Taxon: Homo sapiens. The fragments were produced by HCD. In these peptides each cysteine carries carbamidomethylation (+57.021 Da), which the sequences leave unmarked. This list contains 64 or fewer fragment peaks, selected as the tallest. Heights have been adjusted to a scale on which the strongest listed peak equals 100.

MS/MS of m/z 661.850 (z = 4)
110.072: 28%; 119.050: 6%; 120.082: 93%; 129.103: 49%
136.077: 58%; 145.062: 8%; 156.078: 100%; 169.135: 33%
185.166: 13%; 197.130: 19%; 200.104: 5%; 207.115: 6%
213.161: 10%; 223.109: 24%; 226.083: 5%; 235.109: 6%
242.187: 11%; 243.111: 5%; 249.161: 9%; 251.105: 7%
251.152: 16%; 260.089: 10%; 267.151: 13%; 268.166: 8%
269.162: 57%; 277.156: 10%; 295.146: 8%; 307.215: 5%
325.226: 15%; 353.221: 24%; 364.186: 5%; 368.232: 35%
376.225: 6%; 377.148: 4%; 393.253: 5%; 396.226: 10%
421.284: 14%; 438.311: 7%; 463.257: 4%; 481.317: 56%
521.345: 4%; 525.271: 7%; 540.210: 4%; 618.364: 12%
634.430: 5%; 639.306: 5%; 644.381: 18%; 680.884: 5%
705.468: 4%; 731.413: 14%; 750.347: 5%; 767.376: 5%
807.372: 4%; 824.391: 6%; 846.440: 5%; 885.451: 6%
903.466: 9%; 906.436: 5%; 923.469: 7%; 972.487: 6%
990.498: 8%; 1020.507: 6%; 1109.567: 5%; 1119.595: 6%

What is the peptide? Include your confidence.
LKPVPVAQENQGVFFSGDSYLVLH (0.98)

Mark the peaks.
156.078 (y1), 269.162 (y2), 368.232 (y3), 481.317 (y4), 644.381 (y5), 731.413 (y6), 846.440 (y7), 903.466 (y8), 990.498 (y9), 906.436 (y16++), 242.187 (b2), 438.311 (b4), 634.430 (b6), 705.468 (b7), 680.884 (b13++), 251.152 (y2-H2O), 885.451 (y8-H2O), 972.487 (y9-H2O), 421.284 (b4-NH3), 145.062 (int(SG)), 169.135 (int(PV-CO)), 185.166 (int(LV-CO)), 197.130 (int(PV)), 200.104 (int(AQ)), 207.115 (int(FS-CO)), 213.161 (int(LV)), 223.109 (int(SY-CO)), 235.109 (int(FS)), 243.111 (int(NQ)), 249.161 (int(YL-CO)), 251.105 (int(SY)), 260.089 (int(SGD)), 267.151 (int(FF-CO)), 268.166 (int(PVA)), 277.156 (int(YL)), 295.146 (int(FF)), 325.226 (int(KPV)), 364.186 (int(SYL)), 376.225 (int(YLV)), 393.253 (int(PVPV)), 396.226 (int(PVAQ)), 463.257 (int(SYLV)), 525.271 (int(PVAQE)), 110.072 (imm. H), 120.082 (imm. F), 136.077 (imm. Y)

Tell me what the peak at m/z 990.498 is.
Peak at m/z 990.498, assigned y9: the last 9 residues (SGDSYLVLH), charge 1+.

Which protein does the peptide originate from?
Macrophage-capping protein (CAPG, P40121), residues 29 to 52.